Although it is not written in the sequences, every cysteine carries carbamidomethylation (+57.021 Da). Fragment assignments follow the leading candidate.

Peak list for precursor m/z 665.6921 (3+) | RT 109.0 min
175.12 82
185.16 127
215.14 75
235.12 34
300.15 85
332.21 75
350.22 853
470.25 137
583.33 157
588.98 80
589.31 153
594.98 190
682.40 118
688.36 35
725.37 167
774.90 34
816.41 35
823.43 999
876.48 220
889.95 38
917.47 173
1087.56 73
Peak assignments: {"175.12": "y1", "470.25": "y4", "583.33": "y5", "682.40": "y6", "876.48": "y8", "725.37": "y14++", "774.90": "y15++", "823.43": "y16++", "594.98": "y17+++", "350.22": "b3", "332.21": "b3-H2O", "185.16": "a2", "235.12": "int(HP)"}
Top hit: VLHPVAGNSMLGHVIHSAR
Conf.: 90%
Modified residues: none; Precursor error: -4.4 ppm; Explained intensity: 81%; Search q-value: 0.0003; Source protein: Bifunctional protein GlmU (glmU, Q88BX6); Residues: 23-41; Species: Pseudomonas putida; Neutral mass: 1994.054 Da; Residues whose order the peaks leave open: V1-L2, A6-L11, G12-H13, H16-A18

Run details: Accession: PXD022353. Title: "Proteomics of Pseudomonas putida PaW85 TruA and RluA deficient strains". Organism: Pseudomonas putida KT2440. Sample details: strain: PaW85 (KT2440 isogenic); material: whole cells; genotype: truA deletion; medium: M9 glucose + casamino acids; time: mid-log phase. Digestion protease: trypsin. MS/MS acquired on LTQ Orbitrap XL.